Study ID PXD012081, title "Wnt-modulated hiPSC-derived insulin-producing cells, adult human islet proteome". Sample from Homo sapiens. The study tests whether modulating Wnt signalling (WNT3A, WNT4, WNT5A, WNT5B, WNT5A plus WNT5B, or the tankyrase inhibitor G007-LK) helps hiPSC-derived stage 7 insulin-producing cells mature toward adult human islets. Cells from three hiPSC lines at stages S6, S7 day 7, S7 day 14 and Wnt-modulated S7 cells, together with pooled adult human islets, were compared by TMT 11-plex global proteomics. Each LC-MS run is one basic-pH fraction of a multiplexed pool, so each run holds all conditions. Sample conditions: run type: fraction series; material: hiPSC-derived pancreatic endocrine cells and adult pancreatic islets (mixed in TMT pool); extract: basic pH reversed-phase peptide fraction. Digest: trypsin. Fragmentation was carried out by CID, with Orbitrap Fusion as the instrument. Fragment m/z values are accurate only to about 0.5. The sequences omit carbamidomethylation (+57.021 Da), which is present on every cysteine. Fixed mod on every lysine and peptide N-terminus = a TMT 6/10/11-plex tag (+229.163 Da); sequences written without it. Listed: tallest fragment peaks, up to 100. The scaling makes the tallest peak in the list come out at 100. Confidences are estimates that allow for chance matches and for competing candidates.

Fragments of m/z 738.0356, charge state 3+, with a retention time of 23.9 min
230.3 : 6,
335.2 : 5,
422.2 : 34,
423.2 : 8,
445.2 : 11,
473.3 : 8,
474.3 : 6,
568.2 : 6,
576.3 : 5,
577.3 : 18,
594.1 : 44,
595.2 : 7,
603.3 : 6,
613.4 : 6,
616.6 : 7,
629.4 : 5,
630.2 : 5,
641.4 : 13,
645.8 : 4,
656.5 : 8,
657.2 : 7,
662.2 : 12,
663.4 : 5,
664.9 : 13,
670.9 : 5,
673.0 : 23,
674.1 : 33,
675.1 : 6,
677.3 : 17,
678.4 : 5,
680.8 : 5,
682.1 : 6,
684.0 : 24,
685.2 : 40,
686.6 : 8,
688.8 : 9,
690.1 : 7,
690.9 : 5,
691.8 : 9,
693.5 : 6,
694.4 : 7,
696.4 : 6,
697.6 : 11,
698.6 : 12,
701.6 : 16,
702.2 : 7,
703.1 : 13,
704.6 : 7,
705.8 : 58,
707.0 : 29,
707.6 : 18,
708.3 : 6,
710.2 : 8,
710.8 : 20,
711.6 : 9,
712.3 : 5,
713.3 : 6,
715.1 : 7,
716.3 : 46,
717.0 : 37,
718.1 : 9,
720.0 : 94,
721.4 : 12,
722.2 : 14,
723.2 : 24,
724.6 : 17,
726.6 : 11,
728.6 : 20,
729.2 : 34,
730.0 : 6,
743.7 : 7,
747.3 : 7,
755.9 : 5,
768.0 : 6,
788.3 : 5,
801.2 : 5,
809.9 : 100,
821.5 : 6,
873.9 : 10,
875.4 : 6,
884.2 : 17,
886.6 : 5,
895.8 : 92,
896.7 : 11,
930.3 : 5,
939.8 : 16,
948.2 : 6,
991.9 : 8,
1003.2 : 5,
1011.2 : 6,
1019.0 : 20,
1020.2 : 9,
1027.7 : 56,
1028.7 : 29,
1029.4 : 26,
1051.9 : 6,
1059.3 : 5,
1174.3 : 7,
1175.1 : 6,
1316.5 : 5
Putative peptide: SQPVTTSESKDGDSCR [near certain]
Mods: only the fixed ones
Theoretical neutral mass: 2211.0843 Da
Share of listed intensity explained: 25%
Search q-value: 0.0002
From protein: PHD finger protein 3 (PHF3, Q92576)
Position in protein: 1659-1674
Taxon: Homo sapiens
Order not shown by the fragments: S1-Q2, P3-V4, S7-D11, G12-D13, C15-R16
Fragment annotation:
335.2: y_2
422.2: y_3
423.2: y_3 13C
445.2: b_2
576.3: y_5-H2O
577.3: y_8++ or y_5-NH3
594.1: y_5
595.2: y_5 13C
641.4: b_4
685.2: y_10++
809.9: b_11++
895.8: b_13++